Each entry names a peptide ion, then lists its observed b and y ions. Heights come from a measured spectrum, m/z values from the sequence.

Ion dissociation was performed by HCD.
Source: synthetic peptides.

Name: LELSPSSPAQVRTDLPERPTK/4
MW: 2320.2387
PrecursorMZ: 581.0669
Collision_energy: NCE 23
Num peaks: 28
147.113 1 y1
243.134 31 b2
356.218 6 b3
364.208 1 y6^2
420.751 3 y7^2
443.250 6 b4
504.283 1 y13^3
536.634 3 y14^3
565.644 1 y15^3
594.655 2 y16^3
606.838 1 y10^2
627.006 99 y17^3
627.335 100 b6
656.017 33 y18^3
659.685 1 b18^3
693.711 13 y19^3
714.367 1 b7
720.402 1 y12^2
727.410 1 y6
736.725 1 y20^3
755.920 1 y13^2
804.447 5 y14^2
840.494 1 y7
847.963 3 y15^2
882.457 1 b9
891.479 3 y16^2
940.005 5 y17^2
983.521 1 y18^2

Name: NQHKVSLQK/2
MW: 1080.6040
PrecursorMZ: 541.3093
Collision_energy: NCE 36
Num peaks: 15
147.113 100 y1
243.109 31 b2
275.171 32 y2
380.168 39 b3
404.227 8 b7^2
420.259 64 y7^2
475.287 84 y4
508.263 32 b4
574.356 66 y5
607.331 28 b5
694.363 23 b6
702.451 75 y6
807.447 11 b7
839.510 95 y7
935.506 7 b8

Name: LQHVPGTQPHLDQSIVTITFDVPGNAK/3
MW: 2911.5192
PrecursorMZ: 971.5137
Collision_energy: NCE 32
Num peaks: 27
147.113 4 y1
218.150 3 y2
242.150 6 b2
332.193 3 y3
379.209 93 b3
389.214 5 y4
478.277 34 b4
486.267 100 y5
548.288 4 b10^2
585.336 23 y6
662.344 3 b12^2
700.362 7 y7
769.889 4 b14^2
826.431 3 b15^2
847.431 11 y8
861.458 4 b8
875.965 4 b16^2
948.479 20 y9
1026.542 5 y19^2
1162.610 14 y11
1164.603 3 b21^2
1218.132 21 y23^2
1261.679 11 y12
1262.663 6 b23^2
1267.666 3 y24^2
1589.853 3 y15
1704.880 3 y16

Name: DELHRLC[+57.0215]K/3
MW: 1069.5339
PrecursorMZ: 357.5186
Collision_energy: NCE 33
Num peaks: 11
147.113 37 y1
245.077 15 b2
288.668 11 y4^2
307.143 8 y2
326.164 5 b5^2
357.197 100 y5^2
413.739 34 y6^2
420.228 5 y3
478.261 3 y7^2
576.329 16 y4
713.388 12 y5

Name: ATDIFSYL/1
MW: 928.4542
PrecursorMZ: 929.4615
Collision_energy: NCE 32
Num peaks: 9
132.102 1 y1
173.092 6 b2
288.119 100 b3
295.165 26 y2
382.197 3 y3
401.203 26 b4
529.266 2 y4
548.271 4 b5
635.304 3 b6

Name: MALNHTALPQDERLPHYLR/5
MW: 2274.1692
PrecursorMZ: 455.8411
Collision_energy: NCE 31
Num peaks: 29
175.119 17 y1
203.085 6 b2
288.203 9 y2
318.859 3 y7^3
343.193 6 y5^2
361.873 31 y8^3
400.216 3 y9^3
451.266 30 y3
475.250 78 b9^2
475.253 78 y11^3
493.245 3 b13^3
512.948 3 y12^3
539.279 3 b10^2
542.307 40 y8^2
563.291 3 b15^3
570.309 4 y14^3
588.325 7 y4
599.820 42 y9^2
615.995 4 y15^3
654.010 3 y16^3
663.849 36 y10^2
685.378 10 y5
712.376 100 y11^2
739.356 4 b7
739.364 4 b13^2
768.918 6 y12^2
798.462 4 y6
804.436 8 y13^2
854.960 7 y14^2

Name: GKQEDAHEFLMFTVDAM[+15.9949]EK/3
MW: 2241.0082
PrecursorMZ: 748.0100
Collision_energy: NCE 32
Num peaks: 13
147.113 85 y1
186.124 54 b2
383.678 32 b7^2
448.199 100 b8^2
494.228 52 y4
521.733 70 b9^2
578.275 97 b10^2
609.255 43 y5
809.371 80 y7
956.439 74 y8
1087.480 44 y9
1155.543 55 b10
1200.564 52 y10

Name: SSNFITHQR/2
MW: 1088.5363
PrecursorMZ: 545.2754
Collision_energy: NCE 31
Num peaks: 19
175.071 9 b2
175.119 13 y1
271.146 2 y4^2
289.114 22 b3
303.178 16 y2
327.688 3 y5^2
401.222 11 y6^2
436.183 24 b4
440.236 27 y3
458.243 22 y7^2
501.759 13 y8^2
541.284 100 y4
549.267 3 b5
650.314 2 b6
654.368 71 y5
787.373 2 b7
801.437 34 y6
915.480 18 y7
1002.512 1 y8

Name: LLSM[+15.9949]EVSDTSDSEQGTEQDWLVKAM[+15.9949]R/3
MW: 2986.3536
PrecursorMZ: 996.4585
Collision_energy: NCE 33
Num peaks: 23
175.119 38 y1
227.175 62 b2
314.207 22 b3
322.154 17 y2
393.191 73 y3
460.263 12 y7^2
521.286 99 y4
590.285 18 b5
620.355 58 y5
725.361 22 y12^2
733.439 32 y6
789.391 17 y13^2
897.428 25 y15^2
919.518 50 y7
998.457 18 y17^2
1034.545 26 y8
1048.981 31 y18^2
1106.495 26 y19^2
1150.011 100 y20^2
1162.604 23 y9
1199.545 61 y21^2
1264.066 24 y22^2
1449.715 34 y12

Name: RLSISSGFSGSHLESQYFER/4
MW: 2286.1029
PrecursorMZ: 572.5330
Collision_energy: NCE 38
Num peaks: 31
175.119 52 y1
226.119 9 y3^2
270.192 16 b2
279.174 3 b5^2
304.162 19 y2
307.650 4 y4^2
357.224 91 b3
451.230 50 y3
470.309 82 b4
557.341 36 b5
604.788 37 y9^2
608.807 7 b12^2
614.293 46 y4
644.373 20 b6
648.304 10 y10^2
676.815 17 y11^2
701.394 100 b7
720.331 55 y12^2
729.870 8 b14^2
742.352 11 y5
773.386 4 b15^2
793.865 15 y13^2
822.376 15 y14^2
829.384 48 y6
848.462 10 b8
865.892 9 y15^2
958.427 76 y7
1071.510 55 y8
1079.548 6 b11
1208.569 10 y9
1352.623 3 y11

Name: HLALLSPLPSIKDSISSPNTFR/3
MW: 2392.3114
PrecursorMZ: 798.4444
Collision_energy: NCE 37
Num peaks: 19
175.119 48 y1
251.150 100 b2
322.187 40 y2
435.271 34 b4
548.355 9 b5
634.331 29 y5
635.388 31 b6
721.363 24 y6
774.904 22 y14^2
808.395 60 y7
845.524 18 b8
921.479 24 y8
1008.511 82 y9
1123.538 71 y10
1251.633 42 y11
1451.749 14 y13
1548.802 48 y14
1758.938 11 y16
1759.995 11 b17

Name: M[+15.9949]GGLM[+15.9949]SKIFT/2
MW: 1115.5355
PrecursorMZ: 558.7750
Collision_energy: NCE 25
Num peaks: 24
120.066 42 y1
205.064 25 b2
262.086 14 b3
267.134 100 y2
369.170 21 b7^2
371.694 2 y6^2
375.170 11 b4
380.218 4 y3
425.712 46 b8^2
428.236 1 y7^2
456.747 2 y8^2
485.257 76 y9^2
499.246 69 b9^2
508.313 5 y4
522.205 13 b5
595.345 17 y5
609.237 5 b6
737.332 33 b7
742.380 19 y6
850.416 96 b8
855.464 6 y7
912.486 7 y8
969.507 8 y9
997.485 21 b9

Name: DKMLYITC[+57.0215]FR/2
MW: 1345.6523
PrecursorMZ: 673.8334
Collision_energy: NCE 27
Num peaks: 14
175.119 16 y1
244.129 33 b2
322.187 2 y2
375.170 30 b3
482.218 11 y3
488.254 27 b4
583.266 36 y4
616.320 25 y9^2
651.317 20 b5
696.350 55 y5
764.401 9 b6
859.413 100 y6
972.497 78 y7
1103.538 64 y8